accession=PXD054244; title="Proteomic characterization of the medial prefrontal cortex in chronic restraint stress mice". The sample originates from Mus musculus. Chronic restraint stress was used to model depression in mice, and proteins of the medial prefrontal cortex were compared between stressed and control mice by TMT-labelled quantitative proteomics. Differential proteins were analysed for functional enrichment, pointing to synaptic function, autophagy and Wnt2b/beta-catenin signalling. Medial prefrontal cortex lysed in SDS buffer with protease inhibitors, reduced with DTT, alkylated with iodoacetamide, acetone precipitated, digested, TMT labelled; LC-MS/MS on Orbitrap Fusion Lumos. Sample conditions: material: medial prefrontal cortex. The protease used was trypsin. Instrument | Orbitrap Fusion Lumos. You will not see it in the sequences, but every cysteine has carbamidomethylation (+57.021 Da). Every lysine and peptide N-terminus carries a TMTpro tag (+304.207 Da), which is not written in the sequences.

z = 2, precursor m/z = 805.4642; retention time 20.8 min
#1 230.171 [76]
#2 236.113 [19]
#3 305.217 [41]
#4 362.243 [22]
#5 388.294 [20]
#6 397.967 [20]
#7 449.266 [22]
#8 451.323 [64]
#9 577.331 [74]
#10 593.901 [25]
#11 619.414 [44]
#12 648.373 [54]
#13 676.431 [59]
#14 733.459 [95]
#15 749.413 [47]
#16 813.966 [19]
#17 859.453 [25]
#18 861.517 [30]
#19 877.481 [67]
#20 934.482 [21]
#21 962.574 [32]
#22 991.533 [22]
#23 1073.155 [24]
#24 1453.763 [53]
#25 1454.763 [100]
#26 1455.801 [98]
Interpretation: GSQATQGGPAK [secure]
Modified residues: only the fixed ones
Monoisotopic mass: 1608.9081 Da
Bond coverage: 9 of 10
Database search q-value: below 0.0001
Source protein: Calcium/calmodulin-dependent protein kinase kinase 1 (Camkk1, Q8VBY2)
Protein positions: 178-188
Protein's organism: Mus musculus
Order not shown by the fragments: P9-A10
Fragment ions:
#1 230.171 [76] (?)
#2 236.113 [19] (?)
#3 305.217 [41] (intact tag)
#4 362.243 [22] (b(1))
#5 388.294 [20] (?)
#6 397.967 [20] (?)
#7 449.266 [22] (b(2))
#8 451.323 [64] (y(1))
#9 577.331 [74] (b(3))
#10 593.901 [25] (?)
#11 619.414 [44] (y(3))
#12 648.373 [54] (b(4))
#13 676.431 [59] (y(4))
#14 733.459 [95] (y(5))
#15 749.413 [47] (b(5))
#16 813.966 [19] (?)
#17 859.453 [25] (b(6)-H2O)
#18 861.517 [30] (y(6))
#19 877.481 [67] (b(6))
#20 934.482 [21] (b(7))
#21 962.574 [32] (y(7))
#22 991.533 [22] (b(8))
#23 1073.155 [24] (?)
#24 1453.763 [53] (?)
#25 1454.763 [100] (?)
#26 1455.801 [98] (?)